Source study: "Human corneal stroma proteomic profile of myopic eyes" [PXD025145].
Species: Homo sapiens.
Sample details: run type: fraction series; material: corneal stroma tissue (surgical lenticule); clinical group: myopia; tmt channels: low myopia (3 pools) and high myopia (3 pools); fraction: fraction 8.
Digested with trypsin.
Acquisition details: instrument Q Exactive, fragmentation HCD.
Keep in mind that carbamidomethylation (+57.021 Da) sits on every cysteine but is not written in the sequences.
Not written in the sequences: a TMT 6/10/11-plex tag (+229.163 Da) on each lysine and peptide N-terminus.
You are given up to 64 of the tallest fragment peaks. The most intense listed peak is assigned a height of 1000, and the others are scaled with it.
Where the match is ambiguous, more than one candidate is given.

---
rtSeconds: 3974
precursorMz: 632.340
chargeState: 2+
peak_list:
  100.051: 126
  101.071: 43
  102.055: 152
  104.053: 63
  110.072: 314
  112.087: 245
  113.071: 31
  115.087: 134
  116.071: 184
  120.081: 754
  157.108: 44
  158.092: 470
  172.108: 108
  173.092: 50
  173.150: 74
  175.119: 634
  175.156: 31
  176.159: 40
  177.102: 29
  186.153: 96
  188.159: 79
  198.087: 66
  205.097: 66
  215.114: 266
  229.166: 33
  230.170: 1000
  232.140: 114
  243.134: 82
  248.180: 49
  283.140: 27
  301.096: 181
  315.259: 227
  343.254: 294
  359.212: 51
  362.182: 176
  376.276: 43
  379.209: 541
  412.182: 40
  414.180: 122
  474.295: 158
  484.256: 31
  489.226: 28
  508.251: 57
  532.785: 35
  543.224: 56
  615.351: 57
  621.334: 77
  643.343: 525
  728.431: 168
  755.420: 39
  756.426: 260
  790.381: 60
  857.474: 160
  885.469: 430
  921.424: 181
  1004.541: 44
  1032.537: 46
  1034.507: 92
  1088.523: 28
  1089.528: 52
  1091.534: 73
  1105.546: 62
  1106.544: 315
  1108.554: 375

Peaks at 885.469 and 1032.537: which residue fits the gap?
Peak-to-peak difference 147.068; matches phenylalanine (F), residue mass 147.068.

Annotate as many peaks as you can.
175.119 (y1 +R), 232.140 (y2 +G), 379.209 (y3 +F), 508.251 (y4 +E), 621.334 (y5 +L), 921.424 (y7 +M(+15.99)H(+15.99)), 343.254 (b1 +L), 643.343 (b3 +M(+15.99)H(+15.99)), 756.426 (b4 +L), 885.469 (b5 +E), 1032.537 (b6 +F), 157.108 (y1-18), 158.092 (y1-17), 215.114 (y2-17), 362.182 (y3-17), 315.259 (a1), 615.351 (a3), 728.431 (a4), 857.474 (a5), 1004.541 (a6), 177.102 (FG-28 internal), 205.097 (FG internal), 243.134 (LE internal), 301.096 (M(+15.99)H(+15.99) internal), 414.180 (M(+15.99)H(+15.99)L internal), 543.224 (M(+15.99)H(+15.99)LE internal), 102.055 (E immonium), 104.053 (M immonium), 110.072 (H immonium), 112.087 (R-17 immonium), 120.081 (F immonium), 230.170 (intact tag)

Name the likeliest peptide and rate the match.
LM(+15.99)H(+15.99)LEFGR
Probability correct: 0.90
Could also be: none

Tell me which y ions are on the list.
y1, y2, y3, y4, y5 and y7.